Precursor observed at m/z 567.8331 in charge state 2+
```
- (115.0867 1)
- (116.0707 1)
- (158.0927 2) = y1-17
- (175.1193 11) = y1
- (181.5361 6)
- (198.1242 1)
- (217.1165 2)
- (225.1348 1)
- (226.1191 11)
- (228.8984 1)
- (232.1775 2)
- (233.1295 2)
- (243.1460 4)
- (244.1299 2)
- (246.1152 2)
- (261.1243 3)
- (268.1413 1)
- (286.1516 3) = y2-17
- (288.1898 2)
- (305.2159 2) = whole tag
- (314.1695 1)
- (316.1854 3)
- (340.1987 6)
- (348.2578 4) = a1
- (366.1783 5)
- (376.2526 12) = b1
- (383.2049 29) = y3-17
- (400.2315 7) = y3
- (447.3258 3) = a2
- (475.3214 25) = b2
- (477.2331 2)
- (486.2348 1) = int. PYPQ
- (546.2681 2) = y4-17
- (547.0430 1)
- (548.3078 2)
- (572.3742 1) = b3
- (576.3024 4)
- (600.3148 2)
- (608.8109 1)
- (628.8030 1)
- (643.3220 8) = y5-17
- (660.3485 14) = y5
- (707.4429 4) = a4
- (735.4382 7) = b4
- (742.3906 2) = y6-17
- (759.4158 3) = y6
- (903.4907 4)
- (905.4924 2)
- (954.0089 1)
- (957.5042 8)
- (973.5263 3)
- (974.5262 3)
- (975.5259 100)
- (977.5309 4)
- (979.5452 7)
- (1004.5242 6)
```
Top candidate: (tmtpro)-AVPYPQR (prob. 0.95)
Formula: C46[13C]7H84N12[15N]2O13; Calculated mass: 1133.6518 Da; Mass error: -0.1 ppm; Explained intensity: 41%; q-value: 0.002; Protein: Beta-casein (CSN2, P02666); Position in protein: 192-198; Taxon: Bos taurus

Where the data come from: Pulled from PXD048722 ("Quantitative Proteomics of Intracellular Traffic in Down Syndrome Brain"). Organism: Mus musculus. Experimental condition: strain: Ts65Dn x B6C3F1 offspring; material: cerebral cortex synaptic fraction; extract: Triton-insoluble synaptic fraction. Digestion protease: trypsin. The instrument was Orbitrap Fusion.